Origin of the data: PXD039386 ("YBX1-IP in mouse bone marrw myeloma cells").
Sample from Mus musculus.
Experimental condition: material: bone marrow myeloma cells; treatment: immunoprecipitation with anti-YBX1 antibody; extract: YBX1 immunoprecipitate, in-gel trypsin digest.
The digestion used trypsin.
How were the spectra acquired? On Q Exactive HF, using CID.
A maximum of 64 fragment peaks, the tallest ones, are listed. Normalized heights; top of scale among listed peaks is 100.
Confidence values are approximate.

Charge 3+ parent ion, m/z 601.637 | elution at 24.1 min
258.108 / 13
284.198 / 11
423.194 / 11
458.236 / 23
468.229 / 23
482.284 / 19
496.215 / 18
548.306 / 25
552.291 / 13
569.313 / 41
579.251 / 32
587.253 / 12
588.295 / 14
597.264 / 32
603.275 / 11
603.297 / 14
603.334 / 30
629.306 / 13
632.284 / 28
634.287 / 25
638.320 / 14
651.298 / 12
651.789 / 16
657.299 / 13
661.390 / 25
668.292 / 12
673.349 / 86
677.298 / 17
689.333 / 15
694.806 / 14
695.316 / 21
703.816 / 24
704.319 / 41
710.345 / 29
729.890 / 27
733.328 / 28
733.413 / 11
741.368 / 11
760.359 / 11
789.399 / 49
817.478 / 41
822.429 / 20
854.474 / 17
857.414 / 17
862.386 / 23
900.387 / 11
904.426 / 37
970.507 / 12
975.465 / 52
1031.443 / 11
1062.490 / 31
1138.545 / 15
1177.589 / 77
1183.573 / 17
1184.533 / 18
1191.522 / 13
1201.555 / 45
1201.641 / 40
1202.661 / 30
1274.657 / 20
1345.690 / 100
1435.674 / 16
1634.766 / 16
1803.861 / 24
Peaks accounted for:
* 482.28 = y3
* 569.31 = y4
* 789.40 = y6
* 904.43 = y7
* 975.47 = y8
* 1062.49 = y9
* 1191.52 = y10
* 703.82 = y12++
* 760.36 = y13++
* 284.20 = b3
* 552.29 = y4-NH3
* 651.30 = y11-H2O++
* 651.79 = y11-NH3++
* 694.81 = y12-H2O++
* 695.32 = y12-NH3++
* 704.32 = y12++ M+1
Assignment: LGLLSQESADGYSH(+57.02)LR (leaning)